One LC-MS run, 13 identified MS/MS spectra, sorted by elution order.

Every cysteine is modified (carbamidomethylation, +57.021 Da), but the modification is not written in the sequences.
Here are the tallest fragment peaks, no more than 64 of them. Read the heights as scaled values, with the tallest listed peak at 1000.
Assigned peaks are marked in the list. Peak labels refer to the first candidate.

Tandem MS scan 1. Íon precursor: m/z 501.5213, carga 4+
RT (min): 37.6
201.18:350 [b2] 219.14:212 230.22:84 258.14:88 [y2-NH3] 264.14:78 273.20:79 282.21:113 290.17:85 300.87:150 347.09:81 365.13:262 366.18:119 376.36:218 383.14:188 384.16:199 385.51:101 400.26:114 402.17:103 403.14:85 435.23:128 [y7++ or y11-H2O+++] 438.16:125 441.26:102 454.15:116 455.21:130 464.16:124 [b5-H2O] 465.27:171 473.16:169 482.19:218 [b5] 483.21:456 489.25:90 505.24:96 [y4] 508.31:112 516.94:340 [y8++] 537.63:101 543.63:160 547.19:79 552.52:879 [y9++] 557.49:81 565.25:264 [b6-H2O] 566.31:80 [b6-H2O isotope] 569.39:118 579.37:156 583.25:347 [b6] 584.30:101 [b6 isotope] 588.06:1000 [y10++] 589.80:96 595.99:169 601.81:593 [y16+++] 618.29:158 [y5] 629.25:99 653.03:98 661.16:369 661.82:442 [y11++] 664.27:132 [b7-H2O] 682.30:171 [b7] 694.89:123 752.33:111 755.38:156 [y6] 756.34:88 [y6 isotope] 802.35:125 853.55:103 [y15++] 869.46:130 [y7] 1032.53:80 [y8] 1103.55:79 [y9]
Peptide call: VTPPSTVFAAYNHLETKK (prob. 99%)
Calculated monoisotopic mass: 2002.0524 Da
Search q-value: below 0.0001
Protein's organism: Bacillus subtilis

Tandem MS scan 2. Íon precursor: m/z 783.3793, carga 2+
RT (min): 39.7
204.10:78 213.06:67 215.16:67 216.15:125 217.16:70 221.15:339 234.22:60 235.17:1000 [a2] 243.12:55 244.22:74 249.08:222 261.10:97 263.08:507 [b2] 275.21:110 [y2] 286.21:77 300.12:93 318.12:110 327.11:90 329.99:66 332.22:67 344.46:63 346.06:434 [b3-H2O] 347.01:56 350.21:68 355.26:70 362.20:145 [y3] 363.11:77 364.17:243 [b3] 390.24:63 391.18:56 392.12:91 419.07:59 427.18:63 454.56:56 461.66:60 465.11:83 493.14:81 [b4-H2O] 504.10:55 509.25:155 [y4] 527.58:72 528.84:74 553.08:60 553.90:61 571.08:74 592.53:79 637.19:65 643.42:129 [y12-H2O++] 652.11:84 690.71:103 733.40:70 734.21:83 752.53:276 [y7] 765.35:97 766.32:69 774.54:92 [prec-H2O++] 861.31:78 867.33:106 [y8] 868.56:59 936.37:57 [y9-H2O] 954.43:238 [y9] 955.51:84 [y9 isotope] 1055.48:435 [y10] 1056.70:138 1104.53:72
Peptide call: DFTFTSDSGVFSKK (prob. 99%)
Calculated monoisotopic mass: 1564.7409 Da
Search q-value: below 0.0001
Protein's organism: Bacillus subtilis

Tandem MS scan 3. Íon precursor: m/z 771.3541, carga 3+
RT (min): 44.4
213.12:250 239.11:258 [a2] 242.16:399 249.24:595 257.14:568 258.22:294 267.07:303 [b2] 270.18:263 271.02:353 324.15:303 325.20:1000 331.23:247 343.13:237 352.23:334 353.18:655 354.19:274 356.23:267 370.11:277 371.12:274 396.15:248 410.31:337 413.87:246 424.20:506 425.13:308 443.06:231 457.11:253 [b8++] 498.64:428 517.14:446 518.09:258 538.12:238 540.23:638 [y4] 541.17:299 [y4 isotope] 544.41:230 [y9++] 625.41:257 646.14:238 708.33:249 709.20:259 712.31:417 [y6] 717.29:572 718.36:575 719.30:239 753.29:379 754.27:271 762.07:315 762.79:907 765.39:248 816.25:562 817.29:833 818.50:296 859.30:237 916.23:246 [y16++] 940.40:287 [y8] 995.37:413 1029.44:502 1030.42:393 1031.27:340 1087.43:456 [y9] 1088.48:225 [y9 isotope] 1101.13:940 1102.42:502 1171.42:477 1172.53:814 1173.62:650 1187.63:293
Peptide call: EHQSDGEETLVFDIGDHLDR (prob. 90%)
Calculated monoisotopic mass: 2311.0353 Da
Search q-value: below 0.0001
Protein's organism: Bacillus subtilis

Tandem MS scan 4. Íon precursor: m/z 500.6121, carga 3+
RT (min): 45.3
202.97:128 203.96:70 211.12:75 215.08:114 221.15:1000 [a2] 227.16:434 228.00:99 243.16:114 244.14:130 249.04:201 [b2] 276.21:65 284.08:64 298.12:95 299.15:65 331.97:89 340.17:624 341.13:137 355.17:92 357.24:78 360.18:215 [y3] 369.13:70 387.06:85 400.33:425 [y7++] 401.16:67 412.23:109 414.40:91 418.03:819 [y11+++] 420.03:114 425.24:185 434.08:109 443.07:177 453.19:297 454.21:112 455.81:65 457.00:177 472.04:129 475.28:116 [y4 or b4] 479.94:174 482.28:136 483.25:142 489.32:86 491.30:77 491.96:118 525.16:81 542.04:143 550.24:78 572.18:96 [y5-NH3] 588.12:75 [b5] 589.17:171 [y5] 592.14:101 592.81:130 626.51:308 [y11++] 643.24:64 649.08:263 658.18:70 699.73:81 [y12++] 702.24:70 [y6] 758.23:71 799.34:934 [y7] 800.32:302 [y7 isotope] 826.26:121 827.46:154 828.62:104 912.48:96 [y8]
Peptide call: TFPELIPLNDGKR (prob. 99%)
Calculated monoisotopic mass: 1498.8144 Da
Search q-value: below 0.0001
Protein's organism: Bacillus subtilis

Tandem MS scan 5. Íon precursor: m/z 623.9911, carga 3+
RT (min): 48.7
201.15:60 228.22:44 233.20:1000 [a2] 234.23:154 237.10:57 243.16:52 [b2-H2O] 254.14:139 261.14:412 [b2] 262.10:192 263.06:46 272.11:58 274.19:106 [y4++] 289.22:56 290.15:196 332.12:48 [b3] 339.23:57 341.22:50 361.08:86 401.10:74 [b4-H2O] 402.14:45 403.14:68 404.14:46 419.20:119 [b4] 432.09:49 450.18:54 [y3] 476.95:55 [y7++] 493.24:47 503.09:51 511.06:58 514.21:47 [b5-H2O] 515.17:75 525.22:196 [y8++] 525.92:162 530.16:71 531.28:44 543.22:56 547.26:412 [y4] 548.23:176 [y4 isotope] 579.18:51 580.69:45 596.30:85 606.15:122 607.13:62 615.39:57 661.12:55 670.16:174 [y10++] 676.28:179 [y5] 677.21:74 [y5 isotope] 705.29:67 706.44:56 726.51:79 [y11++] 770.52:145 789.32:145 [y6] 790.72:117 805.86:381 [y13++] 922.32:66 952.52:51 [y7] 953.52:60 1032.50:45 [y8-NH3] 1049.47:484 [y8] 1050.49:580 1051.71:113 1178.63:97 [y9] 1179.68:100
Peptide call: FLASICEPYLEPFRK (prob. 99%)
Calculated monoisotopic mass: 1868.9495 Da
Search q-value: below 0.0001
Protein's organism: Bacillus subtilis

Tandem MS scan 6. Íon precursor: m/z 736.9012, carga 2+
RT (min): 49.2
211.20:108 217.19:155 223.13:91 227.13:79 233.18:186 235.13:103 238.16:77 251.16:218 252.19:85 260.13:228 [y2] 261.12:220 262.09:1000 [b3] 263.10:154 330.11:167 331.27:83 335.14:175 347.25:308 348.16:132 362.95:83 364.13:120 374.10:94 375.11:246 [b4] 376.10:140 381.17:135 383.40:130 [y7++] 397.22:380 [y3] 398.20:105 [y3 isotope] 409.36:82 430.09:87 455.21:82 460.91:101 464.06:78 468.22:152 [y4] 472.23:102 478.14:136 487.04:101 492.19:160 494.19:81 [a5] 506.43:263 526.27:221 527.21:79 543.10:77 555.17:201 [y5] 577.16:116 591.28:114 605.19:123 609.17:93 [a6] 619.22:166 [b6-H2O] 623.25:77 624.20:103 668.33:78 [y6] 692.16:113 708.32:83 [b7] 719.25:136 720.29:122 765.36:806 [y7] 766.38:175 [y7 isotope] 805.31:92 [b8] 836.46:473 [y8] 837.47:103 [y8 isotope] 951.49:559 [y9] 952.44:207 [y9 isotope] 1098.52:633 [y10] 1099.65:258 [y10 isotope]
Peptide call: GGFLFDAPLSAHLK (prob. 99%)
Calculated monoisotopic mass: 1471.7823 Da
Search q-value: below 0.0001
Protein's organism: Bacillus subtilis

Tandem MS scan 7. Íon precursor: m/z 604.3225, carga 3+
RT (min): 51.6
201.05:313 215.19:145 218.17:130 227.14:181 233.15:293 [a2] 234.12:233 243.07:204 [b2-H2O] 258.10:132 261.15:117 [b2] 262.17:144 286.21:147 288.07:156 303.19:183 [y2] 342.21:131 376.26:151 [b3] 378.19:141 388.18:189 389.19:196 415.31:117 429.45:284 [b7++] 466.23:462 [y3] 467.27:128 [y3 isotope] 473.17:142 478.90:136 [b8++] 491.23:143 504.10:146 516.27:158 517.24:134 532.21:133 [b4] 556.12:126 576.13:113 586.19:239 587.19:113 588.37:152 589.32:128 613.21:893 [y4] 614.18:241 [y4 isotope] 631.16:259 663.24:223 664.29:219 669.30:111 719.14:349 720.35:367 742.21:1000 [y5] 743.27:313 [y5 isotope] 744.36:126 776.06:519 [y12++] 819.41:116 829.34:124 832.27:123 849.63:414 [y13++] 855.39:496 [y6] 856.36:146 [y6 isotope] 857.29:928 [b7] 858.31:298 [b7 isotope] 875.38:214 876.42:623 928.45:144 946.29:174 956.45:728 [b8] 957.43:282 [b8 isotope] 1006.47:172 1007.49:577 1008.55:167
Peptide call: LFDRVPEVLEFYQR (prob. 99%)
Calculated monoisotopic mass: 1809.9414 Da
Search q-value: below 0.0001
Protein's organism: Bacillus subtilis

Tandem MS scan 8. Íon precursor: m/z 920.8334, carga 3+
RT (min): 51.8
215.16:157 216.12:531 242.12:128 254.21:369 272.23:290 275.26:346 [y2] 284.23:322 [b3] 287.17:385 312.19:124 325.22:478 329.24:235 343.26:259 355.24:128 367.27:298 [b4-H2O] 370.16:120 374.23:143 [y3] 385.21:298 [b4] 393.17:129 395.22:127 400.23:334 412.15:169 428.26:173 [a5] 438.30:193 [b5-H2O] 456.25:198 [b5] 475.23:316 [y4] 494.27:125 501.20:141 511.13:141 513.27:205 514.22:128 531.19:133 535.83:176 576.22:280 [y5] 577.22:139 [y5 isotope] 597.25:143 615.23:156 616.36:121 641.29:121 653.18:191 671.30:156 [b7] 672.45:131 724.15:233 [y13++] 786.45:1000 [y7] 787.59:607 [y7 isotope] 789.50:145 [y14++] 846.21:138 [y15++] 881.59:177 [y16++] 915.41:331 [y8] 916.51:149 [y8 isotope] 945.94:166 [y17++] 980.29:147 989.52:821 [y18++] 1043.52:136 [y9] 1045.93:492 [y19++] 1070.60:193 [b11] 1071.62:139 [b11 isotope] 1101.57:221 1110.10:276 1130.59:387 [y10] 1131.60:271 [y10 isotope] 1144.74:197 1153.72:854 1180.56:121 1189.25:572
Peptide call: LGLTASQISQALMSQTSQEPLTTVKK (prob. 99%)
Calculated monoisotopic mass: 2759.4739 Da
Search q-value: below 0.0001
Protein's organism: Bacillus subtilis

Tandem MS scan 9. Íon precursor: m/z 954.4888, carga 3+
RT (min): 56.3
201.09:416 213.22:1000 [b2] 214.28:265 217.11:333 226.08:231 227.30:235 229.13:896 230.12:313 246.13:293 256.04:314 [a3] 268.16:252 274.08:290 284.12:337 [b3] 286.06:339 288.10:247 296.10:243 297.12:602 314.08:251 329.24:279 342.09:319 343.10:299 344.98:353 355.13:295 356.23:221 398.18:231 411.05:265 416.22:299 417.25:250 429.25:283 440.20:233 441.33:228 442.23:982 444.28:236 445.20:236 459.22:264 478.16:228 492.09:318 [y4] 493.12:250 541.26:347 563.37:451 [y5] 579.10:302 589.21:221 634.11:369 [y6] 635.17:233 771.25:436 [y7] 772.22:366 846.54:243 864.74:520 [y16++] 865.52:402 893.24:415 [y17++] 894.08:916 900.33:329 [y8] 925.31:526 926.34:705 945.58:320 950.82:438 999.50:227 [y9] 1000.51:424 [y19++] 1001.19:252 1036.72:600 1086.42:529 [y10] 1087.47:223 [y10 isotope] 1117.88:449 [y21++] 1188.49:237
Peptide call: IVADTGAYATLGPAVLDFSVEHAAGPYR (prob. 90%)
Calculated monoisotopic mass: 2860.4396 Da
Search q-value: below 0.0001
Protein's organism: Bacillus subtilis

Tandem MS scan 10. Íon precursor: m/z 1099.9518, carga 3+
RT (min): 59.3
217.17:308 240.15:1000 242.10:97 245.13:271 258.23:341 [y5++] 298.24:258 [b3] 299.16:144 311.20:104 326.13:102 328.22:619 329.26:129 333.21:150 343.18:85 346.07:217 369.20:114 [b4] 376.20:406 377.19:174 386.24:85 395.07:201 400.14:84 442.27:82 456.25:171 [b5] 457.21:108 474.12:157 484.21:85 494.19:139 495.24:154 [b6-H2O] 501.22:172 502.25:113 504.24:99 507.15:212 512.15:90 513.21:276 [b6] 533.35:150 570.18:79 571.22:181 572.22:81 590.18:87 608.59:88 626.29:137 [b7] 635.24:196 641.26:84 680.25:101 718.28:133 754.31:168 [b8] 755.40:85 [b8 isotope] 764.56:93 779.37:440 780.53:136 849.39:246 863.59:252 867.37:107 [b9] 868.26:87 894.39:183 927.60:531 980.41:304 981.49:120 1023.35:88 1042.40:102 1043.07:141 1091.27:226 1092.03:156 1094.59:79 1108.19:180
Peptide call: ALIASGIQIPNYGSVLLTVADKDKEEGLAIAK (prob. 90%)
Calculated monoisotopic mass: 3296.8232 Da
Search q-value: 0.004
Protein's organism: Bacillus subtilis

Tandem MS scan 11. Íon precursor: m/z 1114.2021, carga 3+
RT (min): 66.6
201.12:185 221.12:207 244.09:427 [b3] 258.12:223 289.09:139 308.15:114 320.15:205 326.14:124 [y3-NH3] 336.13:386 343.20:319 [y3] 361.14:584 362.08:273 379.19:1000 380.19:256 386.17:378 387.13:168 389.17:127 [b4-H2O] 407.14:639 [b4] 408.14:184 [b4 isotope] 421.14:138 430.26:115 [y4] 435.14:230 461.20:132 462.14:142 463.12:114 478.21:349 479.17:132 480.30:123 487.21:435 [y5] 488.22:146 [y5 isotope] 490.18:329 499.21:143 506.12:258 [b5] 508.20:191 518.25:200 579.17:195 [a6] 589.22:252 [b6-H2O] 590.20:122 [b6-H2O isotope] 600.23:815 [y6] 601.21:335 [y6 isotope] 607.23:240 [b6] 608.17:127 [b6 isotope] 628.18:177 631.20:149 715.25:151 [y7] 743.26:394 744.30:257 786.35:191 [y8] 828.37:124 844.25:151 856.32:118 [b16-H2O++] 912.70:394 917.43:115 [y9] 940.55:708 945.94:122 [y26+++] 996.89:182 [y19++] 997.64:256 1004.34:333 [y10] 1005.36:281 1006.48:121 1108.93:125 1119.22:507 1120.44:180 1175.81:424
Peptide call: ADGYVTPCQLEDLPLGHILEDSMADIGSPAR (prob. 90%)
Calculated monoisotopic mass: 3339.5751 Da
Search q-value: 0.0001
Protein's organism: Bacillus subtilis

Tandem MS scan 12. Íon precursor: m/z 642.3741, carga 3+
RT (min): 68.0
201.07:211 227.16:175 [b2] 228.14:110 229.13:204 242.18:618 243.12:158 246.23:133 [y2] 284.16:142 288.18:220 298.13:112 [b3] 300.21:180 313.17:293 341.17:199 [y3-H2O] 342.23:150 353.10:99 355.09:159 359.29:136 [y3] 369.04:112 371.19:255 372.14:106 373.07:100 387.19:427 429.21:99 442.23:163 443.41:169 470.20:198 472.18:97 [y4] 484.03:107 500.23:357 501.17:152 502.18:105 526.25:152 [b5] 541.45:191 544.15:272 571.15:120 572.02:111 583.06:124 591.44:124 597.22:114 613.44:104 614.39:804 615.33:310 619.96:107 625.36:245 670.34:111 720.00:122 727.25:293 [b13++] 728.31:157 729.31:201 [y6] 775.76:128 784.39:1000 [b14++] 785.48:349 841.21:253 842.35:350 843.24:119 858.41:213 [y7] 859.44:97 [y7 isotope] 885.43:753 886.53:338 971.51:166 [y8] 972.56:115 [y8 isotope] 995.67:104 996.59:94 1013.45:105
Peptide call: IIAPMLSDILEEQILVK (prob. 90%)
Calculated monoisotopic mass: 1924.0955 Da
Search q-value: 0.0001
Protein's organism: Bacillus subtilis

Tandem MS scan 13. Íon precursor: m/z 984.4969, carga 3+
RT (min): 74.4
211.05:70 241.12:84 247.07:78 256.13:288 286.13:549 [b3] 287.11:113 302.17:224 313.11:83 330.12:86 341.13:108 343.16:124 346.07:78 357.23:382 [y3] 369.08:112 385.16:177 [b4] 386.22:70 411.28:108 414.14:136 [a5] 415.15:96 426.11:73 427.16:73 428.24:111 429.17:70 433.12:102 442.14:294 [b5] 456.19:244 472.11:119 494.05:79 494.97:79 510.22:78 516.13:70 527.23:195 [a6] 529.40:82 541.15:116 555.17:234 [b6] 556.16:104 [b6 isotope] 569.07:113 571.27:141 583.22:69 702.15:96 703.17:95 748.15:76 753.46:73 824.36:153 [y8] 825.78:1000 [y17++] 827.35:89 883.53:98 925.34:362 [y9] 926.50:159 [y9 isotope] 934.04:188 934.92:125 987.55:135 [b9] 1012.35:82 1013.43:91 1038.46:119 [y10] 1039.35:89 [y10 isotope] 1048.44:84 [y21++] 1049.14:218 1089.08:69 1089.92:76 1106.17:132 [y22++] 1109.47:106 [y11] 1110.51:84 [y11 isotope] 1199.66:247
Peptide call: DAVVGLWDMVTDPGGTVEAITGAMAHPIK (prob. 99%)
Calculated monoisotopic mass: 2950.4569 Da
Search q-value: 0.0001
Protein's organism: Bacillus subtilis

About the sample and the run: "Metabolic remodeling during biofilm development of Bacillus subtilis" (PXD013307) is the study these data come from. Sample species: Bacillus subtilis subsp. subtilis NCIB 3610 = ATCC 6051 = DSM 10. The sample: strain: NCIB 3610; material: pellicle biofilm cells; time: 28 h. Protein digestion was performed with trypsin. Ions fragmented via HCD. Fragment masses are of low resolution, good to about 0.5 m/z.